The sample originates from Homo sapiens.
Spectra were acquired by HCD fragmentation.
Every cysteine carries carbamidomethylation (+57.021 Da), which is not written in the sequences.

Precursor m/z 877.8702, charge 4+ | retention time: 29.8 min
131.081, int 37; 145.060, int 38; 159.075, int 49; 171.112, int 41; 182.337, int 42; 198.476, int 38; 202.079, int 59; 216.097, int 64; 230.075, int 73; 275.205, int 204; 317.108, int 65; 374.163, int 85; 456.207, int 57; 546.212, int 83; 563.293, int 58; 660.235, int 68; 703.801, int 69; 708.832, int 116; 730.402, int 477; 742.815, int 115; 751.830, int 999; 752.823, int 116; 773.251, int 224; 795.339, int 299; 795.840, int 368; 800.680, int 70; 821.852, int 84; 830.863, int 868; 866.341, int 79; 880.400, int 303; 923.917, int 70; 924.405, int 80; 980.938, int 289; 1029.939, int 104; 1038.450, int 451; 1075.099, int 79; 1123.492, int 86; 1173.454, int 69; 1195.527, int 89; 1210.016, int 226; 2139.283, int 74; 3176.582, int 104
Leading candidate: ASQSGDNSSEQGDGLDNSVASPGTGDDDDPDKDKK (high)
Modifications: none
Explained intensity: 77%
From protein: Homeobox protein Meis2 (MEIS2, O14770)
Peak labels: y14++ 751.830; y16++ 830.863; y6 730.402; y20++ 1038.450; y15++ M+1 795.840; y17++ 880.400; y15++ 795.339; y19++ 980.938; y2 275.205; y14-H2O++ 742.815; y20-NH3++ 1029.939; y22++ 1123.492; b4 374.163; y16-H2O++ 821.852; b6 546.212; int DN 230.075; y18++ 923.917; int DNS 317.108; int SQ 216.097; int NS 202.079; int DPDK 456.207; b2 159.075; int GL 171.112; int SG 145.060; a2 131.081